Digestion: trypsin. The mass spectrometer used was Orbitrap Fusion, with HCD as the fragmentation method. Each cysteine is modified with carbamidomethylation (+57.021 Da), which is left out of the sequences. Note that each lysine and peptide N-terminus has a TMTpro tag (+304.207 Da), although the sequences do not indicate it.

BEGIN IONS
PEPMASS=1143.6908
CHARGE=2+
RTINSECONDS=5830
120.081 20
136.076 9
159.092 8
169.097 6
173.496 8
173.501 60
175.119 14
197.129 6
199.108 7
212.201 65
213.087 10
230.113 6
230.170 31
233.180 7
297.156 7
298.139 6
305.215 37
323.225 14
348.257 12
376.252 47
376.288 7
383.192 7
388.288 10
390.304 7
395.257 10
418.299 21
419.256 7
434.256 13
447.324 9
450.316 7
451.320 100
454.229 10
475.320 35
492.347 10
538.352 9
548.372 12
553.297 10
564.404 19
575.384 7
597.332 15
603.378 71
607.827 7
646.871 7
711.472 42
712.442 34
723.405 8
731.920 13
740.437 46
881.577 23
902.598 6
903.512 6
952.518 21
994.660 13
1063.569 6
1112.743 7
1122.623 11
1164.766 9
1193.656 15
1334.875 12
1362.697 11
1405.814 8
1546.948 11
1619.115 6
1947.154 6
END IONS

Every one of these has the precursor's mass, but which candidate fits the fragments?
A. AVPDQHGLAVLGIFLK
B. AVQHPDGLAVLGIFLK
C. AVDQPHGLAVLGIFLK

B, peptide AVQHPDGLAVLGIFLK. Matches among the b and y ions: 16 for A, 19 for B and 16 for C.

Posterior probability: 0.99
Annotation: {"120.08": "imm. F", "213.09": "int(PD)", "305.22": "intact tag", "348.26": "a1", "376.25": "b1", "383.19": "int(PDGL)", "447.32": "a2", "451.32": "y1", "454.23": "int(PDGLA)", "475.32": "b2", "553.30": "b8-17^2", "564.40": "y2", "575.38": "a3", "597.33": "b9^2", "603.38": "b3", "646.87": "b10^2", "711.47": "y3", "712.44": "a4", "723.41": "b4-17", "731.92": "b12^2", "740.44": "b4", "881.58": "y5", "952.52": "b6", "994.66": "y6", "1122.62": "b8", "1164.77": "y8", "1193.66": "b9", "1334.88": "y10", "1405.81": "b11", "1546.95": "y12"}